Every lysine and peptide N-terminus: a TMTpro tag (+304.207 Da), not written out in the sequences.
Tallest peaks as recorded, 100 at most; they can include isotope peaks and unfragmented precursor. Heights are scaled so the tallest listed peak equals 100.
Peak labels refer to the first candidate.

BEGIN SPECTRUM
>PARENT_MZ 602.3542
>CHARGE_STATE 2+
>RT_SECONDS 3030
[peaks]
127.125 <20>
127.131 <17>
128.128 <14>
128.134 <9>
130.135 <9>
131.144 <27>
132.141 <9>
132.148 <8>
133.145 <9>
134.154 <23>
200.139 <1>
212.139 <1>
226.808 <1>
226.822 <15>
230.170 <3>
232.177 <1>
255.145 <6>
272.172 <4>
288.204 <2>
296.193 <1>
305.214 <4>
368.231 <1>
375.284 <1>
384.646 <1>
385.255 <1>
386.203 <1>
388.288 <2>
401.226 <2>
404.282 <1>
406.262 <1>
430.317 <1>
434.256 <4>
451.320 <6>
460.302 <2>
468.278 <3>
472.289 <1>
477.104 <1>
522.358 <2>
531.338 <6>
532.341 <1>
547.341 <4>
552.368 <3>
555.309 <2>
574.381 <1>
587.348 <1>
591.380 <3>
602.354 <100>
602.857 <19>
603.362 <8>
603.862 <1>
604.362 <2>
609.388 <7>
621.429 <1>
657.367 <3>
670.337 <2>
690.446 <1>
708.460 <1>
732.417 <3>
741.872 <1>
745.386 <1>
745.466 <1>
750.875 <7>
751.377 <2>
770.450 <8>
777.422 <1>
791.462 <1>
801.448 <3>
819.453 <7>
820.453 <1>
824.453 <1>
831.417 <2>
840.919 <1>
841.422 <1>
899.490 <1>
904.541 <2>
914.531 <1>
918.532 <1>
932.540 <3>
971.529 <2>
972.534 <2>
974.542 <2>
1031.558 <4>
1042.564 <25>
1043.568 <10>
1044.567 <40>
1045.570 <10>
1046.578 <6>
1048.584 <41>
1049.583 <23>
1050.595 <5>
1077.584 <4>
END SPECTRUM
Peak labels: 272.172 is y2+, 385.255 is y3+, 472.289 is y4+, 657.367 is y6+, 770.450 is y7+, 434.256 is b1+, 547.341 is b2+, 732.417 is b4+, 819.453 is b5+, 932.540 is b6+, 255.145 is y2-NH3+, 368.231 is y3-NH3+, 801.448 is b5-H2O+, 914.531 is b6-H2O+, 406.262 is a1+, 791.462 is a5+, 904.541 is a6+, 602.354 is prec++, 305.214 is intact tag, 127.125 is reporter, 127.131 is reporter, 128.128 is reporter, 128.134 is reporter, 130.135 is reporter, 131.144 is reporter, 132.141 is reporter, 132.148 is reporter, 133.145 is reporter, 134.154 is reporter, 602.857 is prec++ isotope, 603.362 is prec++ 2nd isotope, 603.862 is prec++ 3rd isotope, 820.453 is b5+ isotope
Likeliest peptide: ELGQSLPR
How sure: firm, 98%
Could also be: nothing close
Mods: only the fixed ones; Formula: C46[13C]7H91N13[15N]2O16; Calculated mass: 1202.6944 Da; Neutral mass: 1202.694 Da

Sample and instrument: Peptides were generated by digestion with trypsin. Mass spectrometer used: Orbitrap Fusion Lumos.